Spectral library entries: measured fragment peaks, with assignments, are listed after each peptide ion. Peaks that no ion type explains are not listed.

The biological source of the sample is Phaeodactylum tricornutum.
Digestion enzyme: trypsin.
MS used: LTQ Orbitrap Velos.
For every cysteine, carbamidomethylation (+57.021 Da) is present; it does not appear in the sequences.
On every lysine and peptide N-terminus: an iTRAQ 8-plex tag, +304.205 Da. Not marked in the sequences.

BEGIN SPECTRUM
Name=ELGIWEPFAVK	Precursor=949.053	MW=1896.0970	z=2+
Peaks
1032.563; 34.9% (b6),
903.517; 20.0% (b5),
875.522; 12.8% (a5),
865.542; 32.0% (y5),
768.482; 5.7% (y4),
717.442; 63.0% (b4),
689.446; 21.6% (a4),
621.421; 10.9% (y3),
604.358; 87.2% (b3),
550.385; 18.4% (y2),
547.337; 28.3% (b2),
519.343; 12.6% (a2),
451.315; 51.1% (y1),
434.253; 100.0% (b1),
415.234; 6.8% (internal PFAV),
406.258; 19.7% (a1),
316.166; 23.9% (internal PFA),
245.128; 16.1% (internal PF),
217.133; 9.5% (internal PF-CO),
159.092; 21.8% (immonium W),
102.055; 5.9% (immonium E)
END SPECTRUM
Estimated probability: 0.99